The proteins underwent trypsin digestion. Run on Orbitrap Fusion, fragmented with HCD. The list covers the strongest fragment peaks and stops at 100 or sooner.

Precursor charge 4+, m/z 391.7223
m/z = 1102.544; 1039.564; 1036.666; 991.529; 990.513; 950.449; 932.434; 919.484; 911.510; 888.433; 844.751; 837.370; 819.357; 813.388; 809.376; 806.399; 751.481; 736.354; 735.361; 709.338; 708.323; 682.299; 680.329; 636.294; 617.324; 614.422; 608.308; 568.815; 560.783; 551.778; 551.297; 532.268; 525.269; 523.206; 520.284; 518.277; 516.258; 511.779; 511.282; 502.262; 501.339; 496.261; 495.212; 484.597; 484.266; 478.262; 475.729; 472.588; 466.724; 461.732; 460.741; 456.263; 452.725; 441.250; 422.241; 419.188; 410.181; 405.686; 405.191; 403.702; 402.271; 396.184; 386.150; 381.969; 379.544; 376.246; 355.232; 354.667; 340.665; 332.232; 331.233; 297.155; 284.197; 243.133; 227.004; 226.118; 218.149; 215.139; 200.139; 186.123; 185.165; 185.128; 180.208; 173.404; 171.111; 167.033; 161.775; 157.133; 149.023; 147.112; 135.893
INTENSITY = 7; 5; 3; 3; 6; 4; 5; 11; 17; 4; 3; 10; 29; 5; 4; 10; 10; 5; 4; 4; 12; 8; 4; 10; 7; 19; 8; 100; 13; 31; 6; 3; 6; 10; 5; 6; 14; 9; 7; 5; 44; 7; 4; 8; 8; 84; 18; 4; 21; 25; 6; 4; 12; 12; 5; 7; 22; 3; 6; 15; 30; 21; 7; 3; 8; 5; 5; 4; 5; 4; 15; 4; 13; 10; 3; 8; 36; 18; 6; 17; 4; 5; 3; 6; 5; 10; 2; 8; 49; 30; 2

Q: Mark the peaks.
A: {"147.112": "y1 +K", "218.149": "y2 +A", "331.233": "y3 +L", "402.271": "y4 +A", "501.339": "y5 +V", "614.422": "y6 +I", "751.481": "y7 +H", "376.246": "y7^2", "911.510": "y8 +C[Carbamidomethyl]", "456.263": "y8^2", "1039.564": "y9 +Q", "520.284": "y9^2", "568.815": "y10^2 +P", "379.544": "y10^3", "422.241": "y11^3 +K", "441.250": "y12^3 +G", "484.266": "y13^3 +E", "243.133": "b2 +IE", "813.388": "b7", "950.449": "b8 +H", "475.729": "b8^2", "532.268": "b9^2 +I", "617.324": "b11^2 +VA", "200.139": "y2-18", "511.779": "y9-17^2", "932.434": "b8-18", "466.724": "b8-18^2", "608.308": "b11-18^2", "215.139": "a2", "157.133": "AL-28 internal", "171.111": "VA internal", "185.128": "AL internal", "186.123": "GK internal", "226.118": "PQ internal", "284.197": "IVA internal", "355.232": "VALA internal", "386.150": "PQC[Carbamidomethyl] internal", "523.206": "PQC[Carbamidomethyl]H internal", "636.294": "PQC[Carbamidomethyl]HI internal", "735.361": "PQC[Carbamidomethyl]HIV internal", "484.597": "y13^3 13C"}

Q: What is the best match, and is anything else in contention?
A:
* IEGKPQC[Carbamidomethyl]HIVALAK [99%]

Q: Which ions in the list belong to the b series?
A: b2, b7, b8, b9 and b11.

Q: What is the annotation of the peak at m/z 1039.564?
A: The signal at m/z 1039.564 is annotated y9: the last 9 residues (QCHIVALAK), charge 1+.

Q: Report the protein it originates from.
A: Uncharacterized protein (FEAC_17130, A0A0D8FTN6), residues 170 to 183.

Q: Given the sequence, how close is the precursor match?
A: The m/z calculates to 391.7223, so the error is -0.1 ppm.